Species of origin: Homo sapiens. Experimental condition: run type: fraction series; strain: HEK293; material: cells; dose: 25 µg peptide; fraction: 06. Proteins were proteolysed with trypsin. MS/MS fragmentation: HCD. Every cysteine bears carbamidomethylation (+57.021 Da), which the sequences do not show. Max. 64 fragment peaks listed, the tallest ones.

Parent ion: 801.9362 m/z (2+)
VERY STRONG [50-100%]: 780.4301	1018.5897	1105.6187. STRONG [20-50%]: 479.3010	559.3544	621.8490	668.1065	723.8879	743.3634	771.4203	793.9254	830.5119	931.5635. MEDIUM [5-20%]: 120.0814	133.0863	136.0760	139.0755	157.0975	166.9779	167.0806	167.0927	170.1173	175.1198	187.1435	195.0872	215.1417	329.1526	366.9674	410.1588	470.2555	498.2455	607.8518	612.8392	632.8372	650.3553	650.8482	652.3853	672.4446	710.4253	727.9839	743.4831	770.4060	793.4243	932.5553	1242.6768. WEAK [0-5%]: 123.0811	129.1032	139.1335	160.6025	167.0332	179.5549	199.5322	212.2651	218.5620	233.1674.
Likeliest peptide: [Carbamyl]-LFGHSSTSALSAILR (secure, 99%)
PTMs: carbamylation on the N-terminus; Explained intensity: 52%; Neutral mass: 1601.858 Da
Peak assignments: {"y1 +R": 175.1198, "y5": 559.3544, "y6 +L": 672.4446, "y7 +A": 743.4831, "y8 +S": 830.5119, "y9 +T": 931.5635, "y10 +S": 1018.5897, "y11 +S": 1105.6187, "y12 +H": 1242.6768, "y12²⁺": 621.8490, "y13²⁺ +G": 650.3553, "y14²⁺ +F": 723.8879, "b1 +[Carbamyl]-L": 157.0975, "b4 +FGH": 498.2455, "y12-H2O²⁺": 612.8392, "a1": 129.1032, "a4": 470.2555, "prec-NH3²⁺": 793.4243, "int. GH-CO": 167.0927, "int. GH": 195.0872, "immonium F": 120.0814}